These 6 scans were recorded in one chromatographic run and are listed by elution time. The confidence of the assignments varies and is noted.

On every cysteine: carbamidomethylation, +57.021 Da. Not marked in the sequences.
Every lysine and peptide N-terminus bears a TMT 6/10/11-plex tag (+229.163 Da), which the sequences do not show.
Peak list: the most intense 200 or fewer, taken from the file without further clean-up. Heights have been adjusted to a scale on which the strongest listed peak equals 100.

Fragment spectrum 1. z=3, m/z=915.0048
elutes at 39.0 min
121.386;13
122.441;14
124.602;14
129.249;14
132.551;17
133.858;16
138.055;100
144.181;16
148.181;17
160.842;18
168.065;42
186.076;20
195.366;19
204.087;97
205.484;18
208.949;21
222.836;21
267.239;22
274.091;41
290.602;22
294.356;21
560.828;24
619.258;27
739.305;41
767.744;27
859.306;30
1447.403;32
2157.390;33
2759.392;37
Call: none found

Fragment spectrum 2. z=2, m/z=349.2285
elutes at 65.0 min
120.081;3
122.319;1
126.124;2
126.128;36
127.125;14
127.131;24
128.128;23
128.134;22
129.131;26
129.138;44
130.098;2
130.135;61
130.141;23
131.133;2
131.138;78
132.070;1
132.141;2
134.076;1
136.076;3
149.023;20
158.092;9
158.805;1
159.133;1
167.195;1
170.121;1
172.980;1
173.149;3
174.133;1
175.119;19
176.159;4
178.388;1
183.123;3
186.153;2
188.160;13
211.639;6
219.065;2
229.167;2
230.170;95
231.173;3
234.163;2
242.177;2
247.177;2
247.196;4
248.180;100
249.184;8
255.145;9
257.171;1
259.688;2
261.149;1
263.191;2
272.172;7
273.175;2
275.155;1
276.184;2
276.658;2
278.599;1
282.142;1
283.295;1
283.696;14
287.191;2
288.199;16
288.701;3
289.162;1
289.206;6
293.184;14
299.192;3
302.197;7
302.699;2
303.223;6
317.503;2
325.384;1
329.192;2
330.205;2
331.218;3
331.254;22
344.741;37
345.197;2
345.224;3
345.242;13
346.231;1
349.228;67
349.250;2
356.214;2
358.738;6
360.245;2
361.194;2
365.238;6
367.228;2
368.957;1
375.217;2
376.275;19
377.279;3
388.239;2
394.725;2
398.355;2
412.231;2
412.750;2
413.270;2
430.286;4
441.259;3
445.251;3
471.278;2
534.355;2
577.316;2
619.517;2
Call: unknown

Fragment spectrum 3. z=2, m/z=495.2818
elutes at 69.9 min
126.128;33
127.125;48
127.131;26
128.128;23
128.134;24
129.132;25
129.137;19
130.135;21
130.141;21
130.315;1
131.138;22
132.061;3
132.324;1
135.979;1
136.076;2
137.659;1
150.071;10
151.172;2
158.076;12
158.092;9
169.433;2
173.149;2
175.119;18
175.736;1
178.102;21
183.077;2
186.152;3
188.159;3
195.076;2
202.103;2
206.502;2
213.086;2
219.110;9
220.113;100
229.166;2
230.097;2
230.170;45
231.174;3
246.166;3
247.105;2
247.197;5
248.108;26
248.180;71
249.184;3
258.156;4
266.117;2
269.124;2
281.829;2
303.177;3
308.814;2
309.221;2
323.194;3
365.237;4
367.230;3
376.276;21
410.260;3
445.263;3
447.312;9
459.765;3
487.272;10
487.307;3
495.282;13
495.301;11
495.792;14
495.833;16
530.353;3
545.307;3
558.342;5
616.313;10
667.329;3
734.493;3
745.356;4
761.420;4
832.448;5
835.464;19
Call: unassigned

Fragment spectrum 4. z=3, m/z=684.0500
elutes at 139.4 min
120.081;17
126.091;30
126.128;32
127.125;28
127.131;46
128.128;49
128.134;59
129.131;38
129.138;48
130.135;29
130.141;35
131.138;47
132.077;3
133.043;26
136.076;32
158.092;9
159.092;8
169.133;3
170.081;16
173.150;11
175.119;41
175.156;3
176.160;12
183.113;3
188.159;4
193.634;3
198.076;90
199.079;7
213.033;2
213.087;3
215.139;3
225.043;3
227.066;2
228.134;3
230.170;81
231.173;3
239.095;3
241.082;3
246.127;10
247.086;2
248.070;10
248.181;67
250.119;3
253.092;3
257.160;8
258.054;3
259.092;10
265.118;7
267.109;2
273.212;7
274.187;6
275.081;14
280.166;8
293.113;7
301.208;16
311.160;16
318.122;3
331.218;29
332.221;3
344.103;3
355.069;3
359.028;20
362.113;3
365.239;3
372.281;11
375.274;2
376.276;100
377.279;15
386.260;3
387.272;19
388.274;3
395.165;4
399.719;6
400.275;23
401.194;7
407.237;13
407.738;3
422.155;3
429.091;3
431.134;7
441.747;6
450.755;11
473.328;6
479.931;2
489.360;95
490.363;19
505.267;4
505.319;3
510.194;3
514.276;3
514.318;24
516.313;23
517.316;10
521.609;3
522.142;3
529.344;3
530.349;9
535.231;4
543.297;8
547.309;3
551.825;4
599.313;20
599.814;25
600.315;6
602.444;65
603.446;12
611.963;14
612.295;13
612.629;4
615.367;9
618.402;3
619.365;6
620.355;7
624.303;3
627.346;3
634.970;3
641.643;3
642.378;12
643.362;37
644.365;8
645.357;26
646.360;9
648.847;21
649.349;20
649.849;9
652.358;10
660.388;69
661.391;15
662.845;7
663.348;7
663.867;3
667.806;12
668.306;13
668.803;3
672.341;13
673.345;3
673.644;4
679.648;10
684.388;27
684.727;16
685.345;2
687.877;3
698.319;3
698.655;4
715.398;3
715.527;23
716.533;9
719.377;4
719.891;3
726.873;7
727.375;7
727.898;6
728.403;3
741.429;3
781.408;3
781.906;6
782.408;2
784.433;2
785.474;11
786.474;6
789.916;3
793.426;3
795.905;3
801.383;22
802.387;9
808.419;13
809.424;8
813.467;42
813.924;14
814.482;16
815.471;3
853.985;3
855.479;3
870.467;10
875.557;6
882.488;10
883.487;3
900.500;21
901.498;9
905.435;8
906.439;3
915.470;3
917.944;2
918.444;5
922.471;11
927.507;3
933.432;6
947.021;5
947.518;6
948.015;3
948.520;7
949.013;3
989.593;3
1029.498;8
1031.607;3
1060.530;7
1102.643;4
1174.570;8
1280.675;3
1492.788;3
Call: no confident match

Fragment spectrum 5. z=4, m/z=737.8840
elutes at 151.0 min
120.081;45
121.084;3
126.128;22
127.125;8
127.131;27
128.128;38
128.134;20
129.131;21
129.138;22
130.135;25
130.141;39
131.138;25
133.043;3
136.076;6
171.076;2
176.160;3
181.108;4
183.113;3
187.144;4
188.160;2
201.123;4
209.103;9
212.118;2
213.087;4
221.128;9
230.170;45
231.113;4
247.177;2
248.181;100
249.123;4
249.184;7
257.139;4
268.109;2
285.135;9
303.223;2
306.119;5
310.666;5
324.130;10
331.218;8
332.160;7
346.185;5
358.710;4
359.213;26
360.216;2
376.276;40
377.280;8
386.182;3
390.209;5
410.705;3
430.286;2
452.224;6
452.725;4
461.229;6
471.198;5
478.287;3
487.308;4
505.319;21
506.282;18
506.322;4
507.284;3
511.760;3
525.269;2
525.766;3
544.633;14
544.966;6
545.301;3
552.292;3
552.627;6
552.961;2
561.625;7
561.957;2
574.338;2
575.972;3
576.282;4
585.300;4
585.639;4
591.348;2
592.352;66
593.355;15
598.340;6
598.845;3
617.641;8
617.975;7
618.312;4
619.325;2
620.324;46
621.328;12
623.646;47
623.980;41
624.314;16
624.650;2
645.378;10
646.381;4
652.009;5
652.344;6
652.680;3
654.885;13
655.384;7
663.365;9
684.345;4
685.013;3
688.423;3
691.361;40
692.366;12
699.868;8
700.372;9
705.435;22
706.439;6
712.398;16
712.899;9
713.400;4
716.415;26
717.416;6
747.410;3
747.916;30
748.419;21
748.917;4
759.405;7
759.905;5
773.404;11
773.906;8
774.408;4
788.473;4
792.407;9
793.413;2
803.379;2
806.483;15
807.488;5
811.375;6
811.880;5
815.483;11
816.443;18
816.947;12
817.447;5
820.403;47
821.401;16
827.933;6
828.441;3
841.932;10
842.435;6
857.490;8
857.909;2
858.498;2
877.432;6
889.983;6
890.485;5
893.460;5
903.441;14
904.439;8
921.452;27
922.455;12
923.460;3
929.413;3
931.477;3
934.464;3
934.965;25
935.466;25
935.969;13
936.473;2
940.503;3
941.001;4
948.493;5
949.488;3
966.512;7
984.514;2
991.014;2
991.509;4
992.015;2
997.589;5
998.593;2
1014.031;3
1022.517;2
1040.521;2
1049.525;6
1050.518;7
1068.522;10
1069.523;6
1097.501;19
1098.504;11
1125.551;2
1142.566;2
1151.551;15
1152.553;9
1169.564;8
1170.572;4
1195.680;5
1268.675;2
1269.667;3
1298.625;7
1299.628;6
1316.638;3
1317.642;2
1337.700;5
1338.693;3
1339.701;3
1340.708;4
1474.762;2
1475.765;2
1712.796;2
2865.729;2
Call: unknown
Part of the spectrum fits: TVTNAVVTVPAYFNDSQR (3+), giving 390.209 (y_3) | 430.286 (b_2) | 645.378 (b_4) | 716.415 (b_5) | 815.483 (b_6) | 929.413 (y_7) | 1097.501 (y_9)

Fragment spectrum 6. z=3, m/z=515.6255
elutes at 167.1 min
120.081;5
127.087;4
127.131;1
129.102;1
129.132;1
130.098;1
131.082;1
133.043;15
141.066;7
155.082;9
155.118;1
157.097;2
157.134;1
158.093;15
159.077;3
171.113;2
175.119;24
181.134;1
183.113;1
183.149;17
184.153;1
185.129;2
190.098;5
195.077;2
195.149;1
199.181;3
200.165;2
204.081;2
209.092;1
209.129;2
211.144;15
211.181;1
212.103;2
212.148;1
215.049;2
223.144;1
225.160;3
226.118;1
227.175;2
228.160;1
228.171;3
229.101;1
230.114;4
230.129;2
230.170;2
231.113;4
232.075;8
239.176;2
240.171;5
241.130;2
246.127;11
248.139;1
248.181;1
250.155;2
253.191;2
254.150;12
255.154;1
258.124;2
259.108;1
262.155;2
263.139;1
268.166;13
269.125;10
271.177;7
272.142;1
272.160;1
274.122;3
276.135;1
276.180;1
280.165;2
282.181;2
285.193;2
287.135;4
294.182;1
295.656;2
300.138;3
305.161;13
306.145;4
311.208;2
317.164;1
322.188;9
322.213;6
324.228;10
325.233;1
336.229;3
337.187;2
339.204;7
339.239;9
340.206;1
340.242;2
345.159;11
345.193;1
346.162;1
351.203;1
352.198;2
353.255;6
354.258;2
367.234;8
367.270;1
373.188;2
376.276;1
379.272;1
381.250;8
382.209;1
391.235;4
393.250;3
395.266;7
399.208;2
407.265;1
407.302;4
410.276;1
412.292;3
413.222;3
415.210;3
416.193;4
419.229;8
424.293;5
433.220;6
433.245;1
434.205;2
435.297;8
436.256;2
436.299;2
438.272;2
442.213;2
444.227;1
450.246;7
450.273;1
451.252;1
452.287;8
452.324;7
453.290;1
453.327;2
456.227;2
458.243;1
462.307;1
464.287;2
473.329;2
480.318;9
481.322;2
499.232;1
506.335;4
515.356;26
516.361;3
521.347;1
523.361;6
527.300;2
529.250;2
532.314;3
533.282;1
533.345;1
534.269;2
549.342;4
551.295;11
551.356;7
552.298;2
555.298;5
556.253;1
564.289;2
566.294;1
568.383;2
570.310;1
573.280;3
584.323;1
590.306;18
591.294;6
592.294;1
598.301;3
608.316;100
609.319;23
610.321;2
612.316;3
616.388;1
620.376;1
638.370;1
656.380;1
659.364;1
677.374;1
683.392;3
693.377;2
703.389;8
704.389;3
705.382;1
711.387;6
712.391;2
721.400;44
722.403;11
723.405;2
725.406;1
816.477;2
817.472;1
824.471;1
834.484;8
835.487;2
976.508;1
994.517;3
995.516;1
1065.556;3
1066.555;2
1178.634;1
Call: no peptide assigned

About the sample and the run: This sample is of Homo sapiens origin. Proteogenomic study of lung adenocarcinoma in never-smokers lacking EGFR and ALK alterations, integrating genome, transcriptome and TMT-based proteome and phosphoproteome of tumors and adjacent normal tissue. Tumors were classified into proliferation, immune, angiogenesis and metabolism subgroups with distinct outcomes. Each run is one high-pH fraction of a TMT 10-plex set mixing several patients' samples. Sample conditions: material: lung tissue; clinical group: never-smoker lung adenocarcinoma without EGFR or ALK alteration; extract: tryptic peptides, high-pH reversed-phase fraction, global proteome; fraction: 3. Protease: trypsin. For these measurements the instrument was Q Exactive and fragmentation was done by HCD.